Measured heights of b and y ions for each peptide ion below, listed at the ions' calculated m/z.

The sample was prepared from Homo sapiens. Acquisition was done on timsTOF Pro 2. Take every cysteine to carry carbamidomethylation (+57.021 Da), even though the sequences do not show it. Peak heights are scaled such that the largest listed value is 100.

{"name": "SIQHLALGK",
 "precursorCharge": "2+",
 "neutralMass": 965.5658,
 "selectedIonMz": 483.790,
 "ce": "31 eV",
 "MZ": [317.218, 388.255, 466.241, 501.340, 579.325, 638.398, 650.362, 763.446, 766.457, 820.468],
 "intensity": [78, 96, 89, 100, 100, 90, 100, 37, 92, 55],
 "ion": ["y3", "y4", "b4", "y5", "b5", "y6", "b6", "b7", "y7", "b8"]}

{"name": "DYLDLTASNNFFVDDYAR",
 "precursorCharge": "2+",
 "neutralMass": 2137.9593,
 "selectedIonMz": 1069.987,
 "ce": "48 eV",
 "MZ": [279.098, 392.182, 507.209, 524.246, 620.293, 639.273, 721.340, 738.342, 792.377, 879.409, 885.410, 1032.479, 1254.564, 1260.564, 1347.596, 1401.632, 1418.634, 1500.701, 1519.681],
 "intensity": [49, 23, 73, 35, 26, 28, 49, 100, 19, 29, 15, 17, 37, 19, 5, 28, 29, 46, 24],
 "ion": ["b2", "b3", "b4", "y4", "b5", "y5", "b6", "y6", "b7", "b8", "y7", "y8", "b11", "y10", "y11", "b12", "y12", "b13", "y13"]}

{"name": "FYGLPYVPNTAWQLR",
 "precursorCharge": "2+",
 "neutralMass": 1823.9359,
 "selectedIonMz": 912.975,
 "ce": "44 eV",
 "MZ": [288.203, 311.139, 368.160, 481.245, 578.297, 602.341, 673.378, 741.361, 840.429, 888.469, 985.521, 1051.525, 1084.590, 1152.572, 1223.609, 1247.653, 1344.706, 1457.790, 1514.811],
 "intensity": [23, 21, 100, 22, 22, 5, 14, 27, 21, 23, 94, 11, 23, 12, 6, 15, 30, 8, 9],
 "ion": ["y2", "b2", "b3", "b4", "b5", "y4", "y5", "b6", "b7", "y7", "y8", "b9", "y9", "b10", "b11", "y10", "y11", "y12", "y13"]}

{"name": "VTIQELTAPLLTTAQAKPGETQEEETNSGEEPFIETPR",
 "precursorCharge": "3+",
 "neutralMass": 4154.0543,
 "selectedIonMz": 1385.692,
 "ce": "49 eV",
 "MZ": [571.309, 684.393, 856.477, 859.467],
 "intensity": [100, 77, 33, 65],
 "ion": ["b5", "b6", "b8", "y7"]}

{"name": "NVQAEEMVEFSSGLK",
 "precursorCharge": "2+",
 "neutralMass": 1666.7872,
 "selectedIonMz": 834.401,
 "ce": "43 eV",
 "MZ": [317.218, 342.177, 404.250, 413.214, 491.282, 542.257, 638.351, 671.299, 767.393, 802.340, 866.462, 901.408, 997.502, 1030.451, 1126.545, 1255.588, 1326.625, 1408.605, 1454.683],
 "intensity": [75, 36, 28, 46, 31, 32, 41, 33, 73, 26, 100, 23, 53, 34, 26, 22, 19, 4, 11],
 "ion": ["y3", "b3", "y4", "b4", "y5", "b5", "y6", "b6", "y7", "b7", "y8", "b8", "y9", "b9", "y10", "y11", "y12", "b13", "y13"]}

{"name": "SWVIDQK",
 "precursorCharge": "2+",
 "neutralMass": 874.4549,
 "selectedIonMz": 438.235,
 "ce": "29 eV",
 "MZ": [274.119, 275.171, 390.198, 503.282, 602.351],
 "intensity": [86, 66, 88, 70, 100],
 "ion": ["b2", "y2", "y3", "y4", "y5"]}

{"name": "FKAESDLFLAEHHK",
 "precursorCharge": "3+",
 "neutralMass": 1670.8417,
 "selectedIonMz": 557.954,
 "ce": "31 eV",
 "MZ": [276.171, 284.172, 367.701, 476.250, 497.777, 550.273, 555.291, 563.282, 598.807, 621.310, 678.309, 698.846, 734.394, 762.894, 791.393, 881.463, 938.462, 994.547, 1051.546, 1109.574, 1196.606],
 "intensity": [39, 45, 57, 23, 45, 37, 29, 23, 49, 100, 49, 66, 31, 54, 61, 9, 25, 25, 34, 18, 5],
 "ion": ["b2", "y2", "y6^2+", "b4", "y8^2+", "y4", "y9^2+", "b5", "y10^2+", "y5", "b6", "y12^2+", "y6", "y13^2+", "b7", "y7", "b8", "y8", "b9", "y9", "y10"]}

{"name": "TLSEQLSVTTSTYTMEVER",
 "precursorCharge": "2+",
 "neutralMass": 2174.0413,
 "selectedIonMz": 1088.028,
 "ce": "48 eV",
 "MZ": [304.162, 431.214, 532.273, 559.272, 663.313, 672.356, 759.388, 764.361, 858.457, 927.424, 959.504, 1028.472, 1060.552, 1115.504, 1147.584, 1216.551, 1317.599, 1411.695, 1416.667, 1503.700, 1616.784],
 "intensity": [100, 76, 47, 89, 67, 43, 53, 81, 57, 33, 79, 47, 53, 43, 29, 58, 53, 53, 43, 63, 26],
 "ion": ["y2", "b4", "y4", "b5", "y5", "b6", "b7", "y6", "b8", "y7", "b9", "y8", "b10", "y9", "b11", "y10", "y11", "b13", "y12", "y13", "y14"]}

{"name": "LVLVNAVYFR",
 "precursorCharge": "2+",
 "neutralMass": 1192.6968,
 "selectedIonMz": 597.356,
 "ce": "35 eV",
 "MZ": [213.160, 322.187, 326.244, 425.312, 485.251, 539.355, 584.319, 610.392, 655.356, 769.399, 868.468, 981.552, 1080.620],
 "intensity": [24, 18, 13, 9, 12, 8, 31, 14, 24, 100, 51, 35, 17],
 "ion": ["b2", "y2", "b3", "b4", "y3", "b5", "y4", "b6", "y5", "y6", "y7", "y8", "y9"]}

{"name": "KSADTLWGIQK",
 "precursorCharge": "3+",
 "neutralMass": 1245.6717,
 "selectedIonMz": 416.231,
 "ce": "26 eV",
 "MZ": [275.171, 287.171, 388.255, 402.198, 430.219, 445.277, 503.246, 616.330, 631.356, 744.440, 859.431, 972.515],
 "intensity": [45, 25, 18, 56, 23, 64, 44, 31, 100, 24, 19, 26],
 "ion": ["y2", "b3", "y3", "b4", "b8^2+", "y4", "b5", "b6", "y5", "y6", "b8", "b9"]}

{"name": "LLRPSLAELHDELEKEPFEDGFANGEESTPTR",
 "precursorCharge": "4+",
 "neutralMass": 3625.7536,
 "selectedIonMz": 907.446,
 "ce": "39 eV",
 "MZ": [373.219, 531.247, 565.838, 604.781, 687.872, 690.342, 819.384, 876.406, 877.387, 880.525, 937.505, 990.449, 993.609, 1059.565, 1061.486, 1124.086, 1127.019, 1210.111, 1249.054, 1317.583],
 "intensity": [71, 88, 80, 65, 93, 46, 64, 65, 50, 41, 25, 21, 54, 74, 100, 90, 71, 48, 28, 94],
 "ion": ["y3", "y10^2+", "b10^2+", "y11^2+", "b12^2+", "y6", "y7", "y8", "y16^2+", "b8", "b16^2+", "y9", "b9", "b18^2+", "y10", "b19^2+", "y20^2+", "b21^2+", "y22^2+", "y23^2+"]}

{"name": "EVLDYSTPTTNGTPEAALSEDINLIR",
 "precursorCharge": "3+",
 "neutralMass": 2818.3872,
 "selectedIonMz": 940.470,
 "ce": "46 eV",
 "MZ": [229.118, 342.202, 401.287, 457.229, 515.330, 620.293, 628.414, 707.325, 720.888, 743.441, 808.372, 872.484, 959.516, 1006.473, 1006.518, 1057.042, 1072.600, 1100.558, 1143.637, 1214.674, 1221.563, 1379.633, 1440.769],
 "intensity": [41, 82, 56, 99, 28, 40, 55, 40, 70, 43, 72, 49, 100, 34, 46, 50, 36, 18, 36, 6, 6, 34, 38],
 "ion": ["b2", "b3", "y3", "b4", "y4", "b5", "y5", "b6", "y13^2+", "y6", "b7", "y7", "y8", "b9", "y19^2+", "y20^2+", "y9", "y21^2+", "y10", "y11", "b11", "b13", "y13"]}

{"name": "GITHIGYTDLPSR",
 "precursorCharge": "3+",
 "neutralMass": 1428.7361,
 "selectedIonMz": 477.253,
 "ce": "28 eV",
 "MZ": [359.204, 409.219, 422.222, 472.288, 522.303, 579.325, 587.315, 688.362, 742.388, 843.436, 851.426, 908.447, 958.463, 1021.531, 1071.547],
 "intensity": [54, 80, 67, 100, 73, 91, 70, 57, 52, 58, 58, 53, 61, 50, 57],
 "ion": ["y3", "b4", "b8^2+", "y4", "b5", "b6", "y5", "y6", "b7", "b8", "y7", "y8", "b9", "y9", "b10"]}